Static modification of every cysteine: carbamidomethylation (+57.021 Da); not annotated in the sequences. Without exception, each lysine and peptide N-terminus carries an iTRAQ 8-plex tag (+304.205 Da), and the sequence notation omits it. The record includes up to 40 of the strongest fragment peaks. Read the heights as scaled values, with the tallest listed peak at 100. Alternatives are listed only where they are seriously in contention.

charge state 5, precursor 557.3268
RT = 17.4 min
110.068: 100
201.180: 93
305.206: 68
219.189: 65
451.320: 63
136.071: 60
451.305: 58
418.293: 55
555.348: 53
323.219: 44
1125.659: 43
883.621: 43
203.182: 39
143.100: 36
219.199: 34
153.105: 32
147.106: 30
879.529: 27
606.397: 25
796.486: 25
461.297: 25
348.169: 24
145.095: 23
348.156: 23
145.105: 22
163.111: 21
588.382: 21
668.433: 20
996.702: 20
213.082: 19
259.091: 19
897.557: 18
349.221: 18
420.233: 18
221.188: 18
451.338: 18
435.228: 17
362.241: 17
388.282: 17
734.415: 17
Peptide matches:
- IHLQTLDESTENTIKK, probability 0.99
PTMs: only the fixed ones
Molecular formula: C101[13C]21H208N31[15N]3O38
Mass error: -1.0 ppm
Intensity explained: 36%
Bonds covered: 10 of 15
Fragment ions:
110.068,immonium H
418.293,b1
451.320,y1
555.348,b2
606.397,y5 2+
668.433,b3
796.486,b4
879.529,b5-H2O
883.621,y2
897.557,b5
996.702,y3
1125.659,b7

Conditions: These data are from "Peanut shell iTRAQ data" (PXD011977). The sample was obtained from Arachis hypogaea. Experimental condition: run type: fraction series; material: shell; extract: high-pH reversed-phase peptide fraction; itraq channels: mixed treatment conditions. The digestion used trypsin. Instrument used: TripleTOF 5600.